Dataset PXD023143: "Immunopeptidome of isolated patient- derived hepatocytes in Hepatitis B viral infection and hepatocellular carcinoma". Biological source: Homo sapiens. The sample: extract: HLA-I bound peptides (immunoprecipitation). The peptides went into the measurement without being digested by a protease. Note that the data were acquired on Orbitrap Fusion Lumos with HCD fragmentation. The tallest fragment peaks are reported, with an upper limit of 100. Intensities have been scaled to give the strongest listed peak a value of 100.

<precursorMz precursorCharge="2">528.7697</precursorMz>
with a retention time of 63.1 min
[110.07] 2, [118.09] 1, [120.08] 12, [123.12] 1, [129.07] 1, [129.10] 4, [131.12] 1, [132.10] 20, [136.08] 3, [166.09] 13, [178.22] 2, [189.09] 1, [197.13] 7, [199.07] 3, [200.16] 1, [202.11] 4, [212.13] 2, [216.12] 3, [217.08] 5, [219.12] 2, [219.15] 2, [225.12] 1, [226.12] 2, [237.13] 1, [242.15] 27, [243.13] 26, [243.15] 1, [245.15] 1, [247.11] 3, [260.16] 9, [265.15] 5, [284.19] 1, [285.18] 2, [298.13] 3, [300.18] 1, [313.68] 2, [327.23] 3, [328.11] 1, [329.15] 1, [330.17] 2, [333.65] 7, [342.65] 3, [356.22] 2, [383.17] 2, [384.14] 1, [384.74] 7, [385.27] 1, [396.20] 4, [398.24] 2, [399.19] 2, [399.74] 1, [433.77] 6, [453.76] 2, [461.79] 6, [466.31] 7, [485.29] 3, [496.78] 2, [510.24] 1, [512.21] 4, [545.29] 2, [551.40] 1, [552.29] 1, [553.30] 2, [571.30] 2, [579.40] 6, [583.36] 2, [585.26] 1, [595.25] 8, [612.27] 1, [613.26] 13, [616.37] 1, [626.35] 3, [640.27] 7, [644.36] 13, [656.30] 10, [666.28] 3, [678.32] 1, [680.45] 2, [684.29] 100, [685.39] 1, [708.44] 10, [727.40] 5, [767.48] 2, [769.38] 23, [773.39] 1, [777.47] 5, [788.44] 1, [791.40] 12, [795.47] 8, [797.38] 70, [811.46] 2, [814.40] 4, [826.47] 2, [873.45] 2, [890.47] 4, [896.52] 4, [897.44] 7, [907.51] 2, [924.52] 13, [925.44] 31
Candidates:
* [Gln->pyro-Glu]-QRDETALQL, probability 99%
Mods: cyclisation to pyroglutamate on the N-terminus | Formula: C44H73N13O17 | Precursor mass error: +0.1 ppm | Share of listed intensity explained: 58% | Protein match: Thyroid receptor-interacting protein 11 (TRIP11, Q15643) | Organism: Homo sapiens | Measured neutral mass: 1055.525 Da
Peak identities:
m/z 684.29: b6
m/z 797.38: b7
m/z 925.44: b8
m/z 242.15: y2-H2O
m/z 243.13: y2-NH3
m/z 769.38: a7
m/z 132.10: y1
m/z 613.26: b5
m/z 656.30: a6
m/z 260.16: y2
m/z 595.25: b5-H2O
m/z 333.65: b6-H2O²⁺
m/z 897.44: a8
m/z 512.21: b4
m/z 342.65: b6²⁺
m/z 298.13: b5-H2O²⁺
m/z 666.28: b6-H2O
m/z 383.17: b3
m/z 399.19: b7²⁺
m/z 356.22: y3-NH3
m/z 585.26: a5